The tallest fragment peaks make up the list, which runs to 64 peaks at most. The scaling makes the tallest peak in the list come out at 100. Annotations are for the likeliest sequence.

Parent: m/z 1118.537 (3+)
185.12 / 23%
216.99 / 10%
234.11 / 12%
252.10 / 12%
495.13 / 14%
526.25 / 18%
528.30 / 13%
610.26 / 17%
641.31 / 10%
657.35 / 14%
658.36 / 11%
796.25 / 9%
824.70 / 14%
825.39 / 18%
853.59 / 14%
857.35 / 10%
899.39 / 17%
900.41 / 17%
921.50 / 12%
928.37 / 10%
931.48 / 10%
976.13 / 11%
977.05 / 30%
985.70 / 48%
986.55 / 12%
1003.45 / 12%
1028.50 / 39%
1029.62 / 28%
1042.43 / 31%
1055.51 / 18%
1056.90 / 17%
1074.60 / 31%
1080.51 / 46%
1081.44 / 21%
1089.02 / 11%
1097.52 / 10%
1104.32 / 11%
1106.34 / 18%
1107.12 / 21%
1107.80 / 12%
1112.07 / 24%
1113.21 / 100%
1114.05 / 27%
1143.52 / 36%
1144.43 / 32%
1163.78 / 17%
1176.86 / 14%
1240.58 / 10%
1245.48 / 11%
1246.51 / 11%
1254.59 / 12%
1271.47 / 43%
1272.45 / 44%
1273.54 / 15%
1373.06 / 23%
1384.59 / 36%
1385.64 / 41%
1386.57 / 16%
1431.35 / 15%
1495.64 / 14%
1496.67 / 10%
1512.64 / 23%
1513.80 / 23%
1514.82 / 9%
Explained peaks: 185.12 -> y1 | 526.25 -> y4 | 657.35 -> y5 | 899.39 -> y7 | 1028.50 -> y8 | 1143.52 -> y9 | 1271.47 -> y10 | 1384.59 -> y11 | 1512.64 -> y12 | 1240.58 -> y20^2+ | 1373.06 -> y22^2+ | 1080.51 -> y27^3+ | 495.13 -> b5 | 610.26 -> b6 | 1003.45 -> b9 | 1245.48 -> b11 | 796.25 -> b14^2+ | 853.59 -> b15^2+ | 921.50 -> b16^2+ | 985.70 -> b17^2+ | 1042.43 -> b18^2+ | 1106.34 -> b19^2+ | 1163.78 -> b20^2+ | 1254.59 -> y10-NH3 | 1495.64 -> y12-NH3 | 857.35 -> b8-H2O | 1029.62 -> y8 13C | 1144.43 -> y9 13C | 1246.51 -> b11 13C | 1496.67 -> y12-NH3 13C | 1513.80 -> y12 13C
Proposed peptide: DAGDK(+8.01)DK(+8.01)EQELSEEDK(+8.01)QLQDELEMLVER(+10.01)
Probability: 0.99
Other candidates: none found
Monoisotopic mass: 3352.5918 Da
Matched intensity: 51%
Organism: Homo sapiens
Neutral mass: 3352.589 Da

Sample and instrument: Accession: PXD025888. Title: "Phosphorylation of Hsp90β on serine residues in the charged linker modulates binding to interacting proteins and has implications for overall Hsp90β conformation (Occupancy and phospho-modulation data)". Material from Homo sapiens was analysed. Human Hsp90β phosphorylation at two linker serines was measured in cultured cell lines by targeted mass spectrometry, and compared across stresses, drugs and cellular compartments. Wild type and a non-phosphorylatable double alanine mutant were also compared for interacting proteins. The instrument was Orbitrap Fusion. MS2 resolution: low (0.5 m/z tolerance).